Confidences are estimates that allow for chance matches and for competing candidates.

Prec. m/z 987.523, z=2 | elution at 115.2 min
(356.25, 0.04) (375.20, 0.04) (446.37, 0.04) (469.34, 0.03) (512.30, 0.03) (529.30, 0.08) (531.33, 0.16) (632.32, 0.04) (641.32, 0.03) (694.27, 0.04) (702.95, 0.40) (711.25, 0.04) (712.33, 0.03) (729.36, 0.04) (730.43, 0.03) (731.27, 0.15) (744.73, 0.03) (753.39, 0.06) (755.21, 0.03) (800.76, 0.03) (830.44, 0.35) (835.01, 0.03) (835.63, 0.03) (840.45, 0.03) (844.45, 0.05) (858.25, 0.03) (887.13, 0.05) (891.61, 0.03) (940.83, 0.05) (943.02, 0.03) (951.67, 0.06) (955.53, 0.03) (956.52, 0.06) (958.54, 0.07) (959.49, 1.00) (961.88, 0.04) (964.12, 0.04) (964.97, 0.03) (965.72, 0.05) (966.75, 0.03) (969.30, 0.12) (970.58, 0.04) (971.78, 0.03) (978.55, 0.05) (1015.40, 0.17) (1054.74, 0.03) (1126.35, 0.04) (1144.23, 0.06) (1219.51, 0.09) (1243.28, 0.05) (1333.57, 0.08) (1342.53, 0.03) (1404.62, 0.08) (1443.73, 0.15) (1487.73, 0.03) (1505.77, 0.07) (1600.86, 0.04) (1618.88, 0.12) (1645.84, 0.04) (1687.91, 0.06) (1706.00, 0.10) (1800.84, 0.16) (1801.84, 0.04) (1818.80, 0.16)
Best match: (tmt)-VSDTVVEPYNATLSIH, probability 99%
Mods: a TMT 6/10/11-plex tag on the N-terminus
Theoretical neutral mass: 1973.0309 Da
Intensity explained: 62%
From protein: Tubulin beta-3 chain (TUBB3, Q13509)
Organism: Homo sapiens
Precursor neutral mass: 1973.031 Da
Termini: one end was not made by the enzyme
Residues the ladder does not order: S2-D3, P8-Y9
Assigned peaks: 356.25 is y3, 469.34 is y4, 531.33 is b3, 632.32 is b4, 641.32 is y6, 731.27 is b5, 755.21 is y7, 830.44 is b6, 959.49 is b7, 978.55 is parent-H2O 2+, 1015.40 is y9, 1126.35 is y10-H2O, 1219.51 is b9, 1333.57 is b10, 1342.53 is y12, 1404.62 is b11, 1443.73 is y13, 1487.73 is b12-H2O, 1505.77 is b12, 1600.86 is b13-H2O, 1618.88 is b13, 1645.84 is y15, 1687.91 is b14-H2O, 1706.00 is b14, 1800.84 is b15-H2O, 1818.80 is b15

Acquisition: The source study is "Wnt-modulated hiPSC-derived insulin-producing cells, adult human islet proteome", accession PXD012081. The sample analysed here came from Homo sapiens. Sample details: run type: fraction series; material: hiPSC-derived pancreatic endocrine cells and adult pancreatic islets (mixed in TMT pool); extract: basic pH reversed-phase peptide fraction. The proteins were cleaved with trypsin. The instrument was Orbitrap Fusion, and the fragmentation method was CID. Low-resolution MS/MS; allow 0.5 m/z on fragment masses.